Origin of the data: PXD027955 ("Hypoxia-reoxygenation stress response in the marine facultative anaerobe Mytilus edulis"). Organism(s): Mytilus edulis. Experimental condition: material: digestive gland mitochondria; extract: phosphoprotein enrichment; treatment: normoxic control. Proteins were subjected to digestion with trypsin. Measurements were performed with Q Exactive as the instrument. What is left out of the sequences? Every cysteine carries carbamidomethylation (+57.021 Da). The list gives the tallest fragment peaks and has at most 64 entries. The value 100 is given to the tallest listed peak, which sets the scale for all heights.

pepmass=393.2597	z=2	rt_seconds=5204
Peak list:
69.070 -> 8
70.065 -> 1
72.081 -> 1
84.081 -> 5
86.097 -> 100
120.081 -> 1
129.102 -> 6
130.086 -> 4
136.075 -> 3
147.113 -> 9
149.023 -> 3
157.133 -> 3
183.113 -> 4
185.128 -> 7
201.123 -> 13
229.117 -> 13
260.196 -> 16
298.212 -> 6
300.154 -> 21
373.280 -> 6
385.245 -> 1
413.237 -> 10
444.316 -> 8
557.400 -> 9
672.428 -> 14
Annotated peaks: 147.113: y1 +K, 260.196: y2 +L, 373.280: y3 +I, 444.316: y4 +A, 557.400: y5 +L, 672.428: y6 +D, 229.117: b2 +ID, 413.237: b4 +LA, 129.102: y1-H2O, 130.086: y1-NH3, 201.123: a2, 385.245: a4, 157.133: internal LA-CO, 185.128: internal LA, 298.212: internal LAI, 300.154: internal DLA, 84.081: K-NH3 immonium, 86.097: L/I immonium
Best candidate: IDLAILK
Match probability: 0.50
Runners-up: LDLALLK (confidence 0.50)
Leucine and isoleucine cannot be told apart here.
Neutral mass: 784.505 Da